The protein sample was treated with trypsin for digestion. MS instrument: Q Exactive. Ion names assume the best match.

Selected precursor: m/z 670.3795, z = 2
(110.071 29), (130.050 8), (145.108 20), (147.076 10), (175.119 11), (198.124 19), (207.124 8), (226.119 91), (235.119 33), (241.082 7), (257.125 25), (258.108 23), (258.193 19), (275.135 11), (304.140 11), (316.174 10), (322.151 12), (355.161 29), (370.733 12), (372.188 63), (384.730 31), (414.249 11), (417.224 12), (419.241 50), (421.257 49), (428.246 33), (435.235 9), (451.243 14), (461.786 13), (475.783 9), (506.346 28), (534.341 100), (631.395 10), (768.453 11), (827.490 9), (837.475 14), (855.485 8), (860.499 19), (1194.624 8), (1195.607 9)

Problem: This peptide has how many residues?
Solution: 10 residues.

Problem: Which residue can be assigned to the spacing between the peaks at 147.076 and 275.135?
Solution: With a residue mass of 128.059, glutamine (Q) matches the gap of 128.059.

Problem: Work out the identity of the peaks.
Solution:
- 110.071: imm. H
- 130.050: y1-NH3
- 145.108: whole tag
- 147.076: y1
- 198.124: int(PQ-CO)
- 207.124: int(PH-CO)
- 226.119: int(PQ)
- 235.119: int(PH)
- 257.125: y2-H2O
- 258.108: y2-NH3
- 258.193: b1
- 275.135: y2
- 304.140: int(PHS-H2O)
- 322.151: int(PHS)
- 355.161: y3-NH3
- 372.188: y3
- 384.730: b5(2+)
- 419.241: b6-H2O(2+)
- 421.257: b2
- 428.246: b6(2+)
- 435.235: int(LPHS)
- 475.783: b7-H2O(2+)
- 506.346: a3
- 534.341: b3
- 631.395: b4
- 768.453: b5
- 827.490: a6
- 837.475: b6-H2O
- 855.485: b6

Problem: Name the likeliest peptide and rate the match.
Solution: [iTRAQ4plex]-IYLPHSLPQQ
Match confidence: 99%